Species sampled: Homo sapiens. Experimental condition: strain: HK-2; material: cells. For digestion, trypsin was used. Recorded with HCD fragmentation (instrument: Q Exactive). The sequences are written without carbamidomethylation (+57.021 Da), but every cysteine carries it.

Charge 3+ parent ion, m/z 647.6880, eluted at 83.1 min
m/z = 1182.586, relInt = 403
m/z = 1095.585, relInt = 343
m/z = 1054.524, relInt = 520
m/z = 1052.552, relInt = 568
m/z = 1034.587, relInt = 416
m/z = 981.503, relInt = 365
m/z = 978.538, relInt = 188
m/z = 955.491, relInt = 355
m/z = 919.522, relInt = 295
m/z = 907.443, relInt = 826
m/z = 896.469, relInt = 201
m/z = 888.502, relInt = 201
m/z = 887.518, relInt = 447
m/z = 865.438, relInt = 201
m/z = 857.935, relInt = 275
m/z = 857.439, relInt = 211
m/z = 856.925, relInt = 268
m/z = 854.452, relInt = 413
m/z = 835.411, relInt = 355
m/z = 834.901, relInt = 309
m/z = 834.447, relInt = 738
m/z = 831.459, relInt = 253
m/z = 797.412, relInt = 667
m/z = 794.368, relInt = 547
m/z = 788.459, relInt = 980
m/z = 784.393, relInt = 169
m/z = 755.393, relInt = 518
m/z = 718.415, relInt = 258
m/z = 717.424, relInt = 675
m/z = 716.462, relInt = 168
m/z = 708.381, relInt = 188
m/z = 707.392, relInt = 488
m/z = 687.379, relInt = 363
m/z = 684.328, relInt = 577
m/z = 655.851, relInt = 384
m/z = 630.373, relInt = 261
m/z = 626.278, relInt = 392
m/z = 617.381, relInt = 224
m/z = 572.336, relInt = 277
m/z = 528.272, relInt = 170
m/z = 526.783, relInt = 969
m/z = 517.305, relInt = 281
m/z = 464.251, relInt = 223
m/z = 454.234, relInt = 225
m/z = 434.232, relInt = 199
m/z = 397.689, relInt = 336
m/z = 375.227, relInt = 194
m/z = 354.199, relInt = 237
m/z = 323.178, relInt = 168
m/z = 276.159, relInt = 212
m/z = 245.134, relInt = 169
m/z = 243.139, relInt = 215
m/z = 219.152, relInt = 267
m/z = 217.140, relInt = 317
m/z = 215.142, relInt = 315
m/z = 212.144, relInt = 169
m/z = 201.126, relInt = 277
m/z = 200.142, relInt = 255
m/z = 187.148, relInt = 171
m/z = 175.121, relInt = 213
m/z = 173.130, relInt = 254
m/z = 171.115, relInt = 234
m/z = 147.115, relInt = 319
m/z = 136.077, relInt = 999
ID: TVHCQPAIFVASLAAVEK
Match confidence: confident
Not ruled out: none found
Calculated monoisotopic mass: 1940.0190 Da
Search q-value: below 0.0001
Protein match: Malonyl-CoA-acyl carrier protein transacylase, mitochondrial (MCAT, Q8IVS2)
Fragment ions:
m/z = 1182.586, relInt = 403, ann = none
m/z = 1095.585, relInt = 343, ann = none
m/z = 1054.524, relInt = 520, ann = b9
m/z = 1052.552, relInt = 568, ann = none
m/z = 1034.587, relInt = 416, ann = y10
m/z = 981.503, relInt = 365, ann = none
m/z = 978.538, relInt = 188, ann = none
m/z = 955.491, relInt = 355, ann = none
m/z = 919.522, relInt = 295, ann = none
m/z = 907.443, relInt = 826, ann = b8
m/z = 896.469, relInt = 201, ann = none
m/z = 888.502, relInt = 201, ann = none
m/z = 887.518, relInt = 447, ann = y9
m/z = 865.438, relInt = 201, ann = none
m/z = 857.935, relInt = 275, ann = none
m/z = 857.439, relInt = 211, ann = none
m/z = 856.925, relInt = 268, ann = none
m/z = 854.452, relInt = 413, ann = none
m/z = 835.411, relInt = 355, ann = none
m/z = 834.901, relInt = 309, ann = none
m/z = 834.447, relInt = 738, ann = none
m/z = 831.459, relInt = 253, ann = none
m/z = 797.412, relInt = 667, ann = none
m/z = 794.368, relInt = 547, ann = b7
m/z = 788.459, relInt = 980, ann = y8
m/z = 784.393, relInt = 169, ann = none
m/z = 755.393, relInt = 518, ann = none
m/z = 718.415, relInt = 258, ann = none
m/z = 717.424, relInt = 675, ann = y7
m/z = 716.462, relInt = 168, ann = none
m/z = 708.381, relInt = 188, ann = none
m/z = 707.392, relInt = 488, ann = none
m/z = 687.379, relInt = 363, ann = none
m/z = 684.328, relInt = 577, ann = none
m/z = 655.851, relInt = 384, ann = none
m/z = 630.373, relInt = 261, ann = none
m/z = 626.278, relInt = 392, ann = b5
m/z = 617.381, relInt = 224, ann = none
m/z = 572.336, relInt = 277, ann = none
m/z = 528.272, relInt = 170, ann = none
m/z = 526.783, relInt = 969, ann = none
m/z = 517.305, relInt = 281, ann = y5
m/z = 464.251, relInt = 223, ann = none
m/z = 454.234, relInt = 225, ann = b8^2
m/z = 434.232, relInt = 199, ann = none
m/z = 397.689, relInt = 336, ann = b7^2
m/z = 375.227, relInt = 194, ann = y3
m/z = 354.199, relInt = 237, ann = none
m/z = 323.178, relInt = 168, ann = none
m/z = 276.159, relInt = 212, ann = y2
m/z = 245.134, relInt = 169, ann = none
m/z = 243.139, relInt = 215, ann = none
m/z = 219.152, relInt = 267, ann = none
m/z = 217.140, relInt = 317, ann = none
m/z = 215.142, relInt = 315, ann = none
m/z = 212.144, relInt = 169, ann = none
m/z = 201.126, relInt = 277, ann = b2
m/z = 200.142, relInt = 255, ann = none
m/z = 187.148, relInt = 171, ann = none
m/z = 175.121, relInt = 213, ann = none
m/z = 173.130, relInt = 254, ann = a2
m/z = 171.115, relInt = 234, ann = none
m/z = 147.115, relInt = 319, ann = y1
m/z = 136.077, relInt = 999, ann = none